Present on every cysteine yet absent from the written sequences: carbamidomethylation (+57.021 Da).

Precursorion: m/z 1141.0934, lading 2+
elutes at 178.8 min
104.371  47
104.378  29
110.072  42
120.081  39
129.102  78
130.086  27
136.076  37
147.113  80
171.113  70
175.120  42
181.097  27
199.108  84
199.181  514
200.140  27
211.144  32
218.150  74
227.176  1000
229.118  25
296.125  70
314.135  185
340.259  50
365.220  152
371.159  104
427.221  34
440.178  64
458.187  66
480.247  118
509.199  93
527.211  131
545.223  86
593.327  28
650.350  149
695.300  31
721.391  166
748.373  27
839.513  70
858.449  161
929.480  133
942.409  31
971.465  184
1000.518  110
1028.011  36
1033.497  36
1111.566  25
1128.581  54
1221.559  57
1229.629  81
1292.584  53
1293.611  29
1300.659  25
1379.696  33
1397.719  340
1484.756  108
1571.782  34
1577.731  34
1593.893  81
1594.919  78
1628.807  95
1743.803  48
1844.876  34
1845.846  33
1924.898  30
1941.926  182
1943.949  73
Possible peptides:
1. ILIPTDGSSPATQAAHAGIDFAK, probability 99%
Modifications: none | Precursor error: -1.2 ppm | Intensity explained: 82% | Bond coverage: 20 of 22 | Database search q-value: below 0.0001 | Species: Bordetella bronchiseptica | Observed mass: 2280.172 Da | Residues the ladder does not order: T5-D6
Fragment assignments:
110.072	imm. H
120.081	imm. F
129.102	y1-H2O
130.086	y1-NH3
147.113	y1
171.113	internal GI
181.097	internal PT-H2O
199.108	internal PT
199.181	a2
200.140	y2-H2O
211.144	internal IP
218.150	y2
227.176	b2
229.118	internal ID
296.125	internal PTD-H2O
314.135	internal PTD
340.259	b3
365.220	y3
371.159	internal PTDG
427.221	internal IPTD
458.187	internal PTDGS
480.247	y4
545.223	internal PTDGSS
593.327	y5
650.350	y6
721.391	y7
858.449	y8
929.480	y9
971.465	y20++
1000.518	y10
1028.011	y21++
1111.566	y11-NH3
1128.581	y11
1229.629	y12
1300.659	y13
1379.696	y14-H2O
1397.719	y14
1484.756	y15
1571.782	y16
1628.807	y17
1844.876	y19
1924.898	y20-NH3
1941.926	y20

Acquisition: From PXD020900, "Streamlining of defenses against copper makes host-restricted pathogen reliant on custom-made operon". Material from Bordetella bronchiseptica was analysed. Conditions of this sample: material: cells; medium: Stainer-Scholte medium. The peptides come from proteins digested with trypsin. The spectra were recorded on Q Exactive.